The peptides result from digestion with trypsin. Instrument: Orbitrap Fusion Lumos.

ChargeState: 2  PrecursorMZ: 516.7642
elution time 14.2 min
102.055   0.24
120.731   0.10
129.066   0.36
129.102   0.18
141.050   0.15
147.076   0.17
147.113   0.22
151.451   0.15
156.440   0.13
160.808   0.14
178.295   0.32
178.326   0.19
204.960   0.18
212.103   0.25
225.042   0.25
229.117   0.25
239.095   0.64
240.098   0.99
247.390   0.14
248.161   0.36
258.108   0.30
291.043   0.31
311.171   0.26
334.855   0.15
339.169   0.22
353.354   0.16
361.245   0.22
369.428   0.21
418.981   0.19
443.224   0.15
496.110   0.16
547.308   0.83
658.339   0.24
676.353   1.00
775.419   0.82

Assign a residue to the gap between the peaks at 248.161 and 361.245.
Observed difference: 113.084. Matching residue: leucine or isoleucine (L/I). Residue mass: 113.084.

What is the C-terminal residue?
K = lysine.

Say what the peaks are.
102.055 a1, 129.102 y1-H2O, 147.113 y1, 229.117 int VE, 240.098 b2-H2O, 248.161 y2, 258.108 b2, 339.169 b3-H2O, 361.245 y3, 547.308 y5, 658.339 y6-H2O, 676.353 y6, 775.419 y7

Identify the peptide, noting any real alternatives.
1. EQVEGELTK	very high

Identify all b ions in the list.
b2.

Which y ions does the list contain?
y1, y2, y3, y5, y6 and y7.

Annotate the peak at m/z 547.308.
m/z 547.308 corresponds to y5, i.e. the last 5 residues (GELTK), charge 1+.

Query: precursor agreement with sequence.
By calculation the m/z is 516.7640, which means an error of +0.3 ppm.